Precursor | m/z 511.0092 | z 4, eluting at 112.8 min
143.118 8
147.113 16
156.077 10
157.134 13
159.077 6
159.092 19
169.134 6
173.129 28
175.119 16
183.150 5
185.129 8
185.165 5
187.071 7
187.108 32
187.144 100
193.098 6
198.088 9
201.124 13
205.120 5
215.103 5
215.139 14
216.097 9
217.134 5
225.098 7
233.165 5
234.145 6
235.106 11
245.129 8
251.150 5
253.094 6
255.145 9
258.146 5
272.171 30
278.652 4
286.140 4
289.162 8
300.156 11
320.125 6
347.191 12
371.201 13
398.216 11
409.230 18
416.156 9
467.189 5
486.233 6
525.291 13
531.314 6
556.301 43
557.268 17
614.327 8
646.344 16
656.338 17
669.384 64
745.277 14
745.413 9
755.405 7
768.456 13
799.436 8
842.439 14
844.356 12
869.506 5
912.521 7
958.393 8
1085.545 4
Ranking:
* TLYDHVDDVNTVIFHPR, probability 99%
Modifications: none; Mass error: +0.6 ppm; Matched intensity: 42%; Backbone bonds with an ion: 8 of 16; From protein: Cleavage stimulation factor 50 kDa subunit (cpf-1, Q19864); Measured neutral mass: 2040.008 Da
Annotated peaks: 175.119: y1, 272.171: y2, 409.230: y3, 205.120: y3++, 556.301: y4, 278.652: y4++, 669.384: y5, 768.456: y6, 869.506: y7, 215.139: b2, 255.145: y2-NH3, 187.144: a2, 398.216: IFH internal, 416.156: YDH internal, 467.189: DHVD internal

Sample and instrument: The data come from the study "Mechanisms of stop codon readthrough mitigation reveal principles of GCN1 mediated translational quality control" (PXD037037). Organisms in this study: Caenorhabditis elegans and Homo sapiens. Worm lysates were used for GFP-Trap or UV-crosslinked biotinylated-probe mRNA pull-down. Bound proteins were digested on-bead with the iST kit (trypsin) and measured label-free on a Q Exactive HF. Digestion was done with trypsin. Precursors were fragmented using HCD; instrument: Q Exactive HF.